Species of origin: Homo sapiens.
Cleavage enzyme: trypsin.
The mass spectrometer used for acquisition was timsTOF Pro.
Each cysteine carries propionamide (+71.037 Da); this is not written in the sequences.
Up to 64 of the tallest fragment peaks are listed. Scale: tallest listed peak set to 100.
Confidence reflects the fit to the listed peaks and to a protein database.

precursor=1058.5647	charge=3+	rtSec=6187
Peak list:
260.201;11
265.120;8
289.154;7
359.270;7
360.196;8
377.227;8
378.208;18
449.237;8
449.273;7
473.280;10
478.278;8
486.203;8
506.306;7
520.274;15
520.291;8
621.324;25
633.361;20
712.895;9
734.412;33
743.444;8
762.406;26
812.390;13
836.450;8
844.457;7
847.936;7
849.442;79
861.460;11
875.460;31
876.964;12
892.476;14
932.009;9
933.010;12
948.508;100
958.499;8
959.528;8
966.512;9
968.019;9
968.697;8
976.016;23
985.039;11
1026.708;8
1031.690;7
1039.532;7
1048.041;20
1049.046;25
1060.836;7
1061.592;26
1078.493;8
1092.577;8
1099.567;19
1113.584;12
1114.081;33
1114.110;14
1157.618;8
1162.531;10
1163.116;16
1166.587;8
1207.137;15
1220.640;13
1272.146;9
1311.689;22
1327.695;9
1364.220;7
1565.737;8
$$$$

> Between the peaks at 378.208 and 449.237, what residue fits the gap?
Peak-to-peak difference 71.029; matches alanine (A), residue mass 71.037.

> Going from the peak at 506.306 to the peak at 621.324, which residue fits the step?
The distance between the peaks is 115.018, which fits the residue mass of aspartate (D), 115.027.

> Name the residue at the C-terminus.
Lysine, written K.

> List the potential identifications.
  TYLAALETLDNGKPYVISYLVDLDM(ox)VLK (prob. 0.99)

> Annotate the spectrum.
948.51 is y8; 849.44 is y7; 734.41 is y6; 875.46 is b16²⁺; 1061.59 is y9; 762.41 is b7; 621.32 is y5; 976.02 is y17-H2O²⁺; 1311.69 is y11; 633.36 is b6; 1048.04 is b19-H2O²⁺; 1099.57 is y19²⁺; 378.21 is b3; 1163.12 is b21²⁺; 520.27 is b5; 892.48 is y15²⁺; 1220.64 is b22²⁺; 1113.58 is b20²⁺; 260.20 is y2; 985.04 is y17²⁺; 966.51 is b18-H2O²⁺; 1327.70 is y23²⁺; 932.01 is b17²⁺; 712.90 is y12²⁺; 265.12 is b2; 360.20 is b3-H2O; 449.24 is b4; 359.27 is y3; 506.31 is y4